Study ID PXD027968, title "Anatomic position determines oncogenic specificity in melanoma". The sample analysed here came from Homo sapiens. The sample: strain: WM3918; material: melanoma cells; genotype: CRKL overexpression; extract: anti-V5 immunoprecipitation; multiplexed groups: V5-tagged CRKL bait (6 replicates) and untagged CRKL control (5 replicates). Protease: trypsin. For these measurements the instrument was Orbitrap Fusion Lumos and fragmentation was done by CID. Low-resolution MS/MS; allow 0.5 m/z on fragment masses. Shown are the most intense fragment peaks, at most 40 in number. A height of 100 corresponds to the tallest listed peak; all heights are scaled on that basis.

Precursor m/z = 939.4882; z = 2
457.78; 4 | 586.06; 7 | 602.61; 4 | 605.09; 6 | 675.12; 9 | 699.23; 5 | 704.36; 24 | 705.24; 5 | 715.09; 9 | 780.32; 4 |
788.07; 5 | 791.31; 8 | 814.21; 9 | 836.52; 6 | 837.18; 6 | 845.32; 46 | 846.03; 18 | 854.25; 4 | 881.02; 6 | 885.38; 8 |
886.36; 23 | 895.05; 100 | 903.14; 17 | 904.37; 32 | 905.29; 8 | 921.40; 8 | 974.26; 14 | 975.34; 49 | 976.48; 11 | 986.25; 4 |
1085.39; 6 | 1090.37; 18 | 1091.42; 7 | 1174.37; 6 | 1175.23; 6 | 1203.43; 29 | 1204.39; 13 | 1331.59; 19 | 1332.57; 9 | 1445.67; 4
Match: (+229.16)-VFEVSLADLQNDEVA
Probability: 99%
Competing matches: -
Mods: a TMT 6/10/11-plex tag on the N-terminus
Calculated mass: 1876.9621 Da
Error: -0.1 ppm
Backbone bonds with an ion: 9 of 14
Source protein: Small ribosomal subunit protein eS1 (RPS3A, P61247)
Taxon: Homo sapiens
Measured neutral mass: 1876.962 Da
Ions assigned:
m/z 675.12: y6+
m/z 788.07: y7+
m/z 903.14: y8+
m/z 974.26: y9+
m/z 1174.37: y11+
m/z 605.09: b3+
m/z 704.36: b4+
m/z 791.31: b5+
m/z 904.37: b6+
m/z 975.34: b7+
m/z 1090.37: b8+
m/z 1203.43: b9+
m/z 1331.59: b10+
m/z 1445.67: b11+
m/z 886.36: b6-H2O+
m/z 705.24: b4+ isotope
m/z 905.29: b6+ isotope
m/z 976.48: b7+ isotope
m/z 1091.42: b8+ isotope
m/z 1175.23: y11+ isotope
m/z 1204.39: b9+ isotope
m/z 1332.57: b10+ isotope